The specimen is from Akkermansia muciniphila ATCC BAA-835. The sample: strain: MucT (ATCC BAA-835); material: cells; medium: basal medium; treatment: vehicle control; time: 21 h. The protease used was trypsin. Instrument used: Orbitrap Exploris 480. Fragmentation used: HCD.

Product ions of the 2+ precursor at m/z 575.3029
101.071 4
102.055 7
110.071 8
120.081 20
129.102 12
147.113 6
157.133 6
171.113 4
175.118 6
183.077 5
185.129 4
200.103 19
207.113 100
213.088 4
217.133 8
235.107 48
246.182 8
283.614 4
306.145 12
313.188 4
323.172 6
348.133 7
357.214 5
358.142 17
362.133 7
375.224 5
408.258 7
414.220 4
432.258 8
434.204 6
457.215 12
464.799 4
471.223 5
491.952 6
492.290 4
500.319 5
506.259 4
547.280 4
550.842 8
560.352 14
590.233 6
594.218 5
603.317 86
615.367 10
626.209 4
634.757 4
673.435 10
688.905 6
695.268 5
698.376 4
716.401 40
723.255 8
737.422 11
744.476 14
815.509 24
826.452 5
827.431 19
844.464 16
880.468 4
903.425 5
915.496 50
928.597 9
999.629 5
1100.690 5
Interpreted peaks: 207.113 (a2), 603.317 (y5), 915.496 (y8), 235.107 (b2), 716.401 (y6), 120.081 (immonium F), 827.431 (y7-17), 200.103 (internal AQ), 358.142 (internal PME), 844.464 (y7), 457.215 (internal PMEV), 129.102 (y1-18), 306.145 (b3), 246.182 (y2), 102.055 (immonium E), 147.113 (y1), 434.204 (b4), 826.452 (y7-18), 357.214 (y3-18), 375.224 (y3), 313.188 (internal AQL), 101.071 (immonium Q), 506.259 (y4), 414.220 (y7-17(2+))
Possible peptides:
1. SFAQLPMEVK | high
Modifications: none; Molecular formula: C52H84N12O15S; Theoretical neutral mass: 1148.5900 Da; Precursor mass error: +1.1 ppm; Source protein: dITP/XTP pyrophosphatase (Amuc_0959, B2UQQ6); Residues: 183-192; Taxon: Akkermansia muciniphila; Neutral mass: 1148.591 Da